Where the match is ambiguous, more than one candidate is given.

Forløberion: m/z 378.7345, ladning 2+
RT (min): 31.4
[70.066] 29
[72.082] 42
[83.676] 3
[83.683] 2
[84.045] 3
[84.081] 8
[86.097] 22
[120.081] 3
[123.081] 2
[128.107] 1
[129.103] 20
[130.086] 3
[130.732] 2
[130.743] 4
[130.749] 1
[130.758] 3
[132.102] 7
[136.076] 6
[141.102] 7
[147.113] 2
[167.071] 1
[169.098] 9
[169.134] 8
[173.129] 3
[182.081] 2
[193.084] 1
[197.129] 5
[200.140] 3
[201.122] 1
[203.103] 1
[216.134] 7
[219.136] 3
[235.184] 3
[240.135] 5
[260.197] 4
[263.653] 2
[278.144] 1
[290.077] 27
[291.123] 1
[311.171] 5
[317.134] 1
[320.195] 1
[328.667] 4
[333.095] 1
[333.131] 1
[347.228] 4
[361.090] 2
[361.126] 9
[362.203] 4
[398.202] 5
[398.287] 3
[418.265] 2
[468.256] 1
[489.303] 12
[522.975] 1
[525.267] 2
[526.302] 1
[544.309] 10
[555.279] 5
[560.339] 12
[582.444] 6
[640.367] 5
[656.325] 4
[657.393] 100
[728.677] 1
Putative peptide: VPAAASKI
Chance of being right: 99%
Alternatives: none
Molecular formula: C34H61N9O10; Calculated monoisotopic mass: 755.4541 Da; Backbone bonds with an ion: 7 of 7; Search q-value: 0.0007; Protein match: Gamma-tubulin complex component 2 (TUBGCP2, Q9BSJ2); Measured neutral mass: 755.454 Da
Matched peaks: 70.07 (imm(P)) | 72.08 (imm(V)) | 84.08 (imm(K-NH3)) | 86.10 (imm(L/I)) | 132.10 (y1) | 141.10 (int(PA-CO)) | 169.10 (int(PA)) | 169.13 (a2) | 197.13 (b2) | 201.12 (y4-NH3++) | 216.13 (int(SK)) | 240.14 (int(PAA)) | 260.20 (y2) | 311.17 (int(PAAA)) | 320.20 (y7-H2O++) | 347.23 (y3) | 398.20 (int(PAAAS)) | 418.27 (y4) | 489.30 (y5) | 526.30 (int(PAAASK)) | 560.34 (y6) | 640.37 (y7-NH3) | 657.39 (y7)

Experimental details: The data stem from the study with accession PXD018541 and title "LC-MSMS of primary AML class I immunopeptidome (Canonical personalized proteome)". Organism(s): Homo sapiens. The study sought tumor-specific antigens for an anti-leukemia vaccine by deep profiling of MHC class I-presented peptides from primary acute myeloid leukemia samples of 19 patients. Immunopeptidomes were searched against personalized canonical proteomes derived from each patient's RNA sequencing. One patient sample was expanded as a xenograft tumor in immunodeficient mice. The sample: material: leukemic blasts; clinical group: acute myeloid leukemia; extract: MHC class I peptides. Digestion enzyme: none used. Spectrometer: Q Exactive HF.